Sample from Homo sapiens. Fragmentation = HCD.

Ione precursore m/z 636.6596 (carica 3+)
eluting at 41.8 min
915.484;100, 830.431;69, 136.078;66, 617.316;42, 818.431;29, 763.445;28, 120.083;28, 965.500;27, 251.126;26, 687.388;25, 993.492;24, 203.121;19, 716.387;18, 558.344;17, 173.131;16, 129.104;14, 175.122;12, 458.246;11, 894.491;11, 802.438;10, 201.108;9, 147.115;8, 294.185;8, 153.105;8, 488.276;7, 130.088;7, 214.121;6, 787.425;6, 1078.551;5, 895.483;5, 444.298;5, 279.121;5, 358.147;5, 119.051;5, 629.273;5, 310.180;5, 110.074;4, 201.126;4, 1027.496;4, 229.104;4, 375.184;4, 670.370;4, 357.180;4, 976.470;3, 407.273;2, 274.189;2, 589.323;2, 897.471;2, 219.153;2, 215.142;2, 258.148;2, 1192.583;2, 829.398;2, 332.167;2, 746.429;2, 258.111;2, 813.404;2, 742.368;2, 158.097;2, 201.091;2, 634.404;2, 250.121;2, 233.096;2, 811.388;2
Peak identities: 175.122 is y1 +R; 274.189 is y2 +V; 444.298 is y4 +GI; 558.344 is y5 +N; 687.388 is y6 +E; 818.431 is y7 +M; 915.484 is y8 +P; 458.246 is y8^2; 1078.551 is y9 +Y; 375.184 is b3 +RSM; 488.276 is b4 +L; 617.316 is b5 +E; 716.387 is b6 +V; 830.431 is b7 +N; 993.492 is b8 +Y; 158.097 is y1-NH3; 897.471 is y8-H2O; 813.404 is b7-NH3; 976.470 is b8-NH3; 589.323 is a5; 802.438 is a7; 965.500 is a8; 201.108 is internal PM-CO; 214.121 is internal VN; 229.104 is internal PM; 332.167 is internal SML; 358.147 is internal PME; 136.078 is Imm-Y
Rank 1: RSMLEVNYPMENGIVR (99%)
Chemical formula: C81H134N24O25S2; Precursor error: +9.2 ppm; Organism: Homo sapiens; Observed mass: 1906.957 Da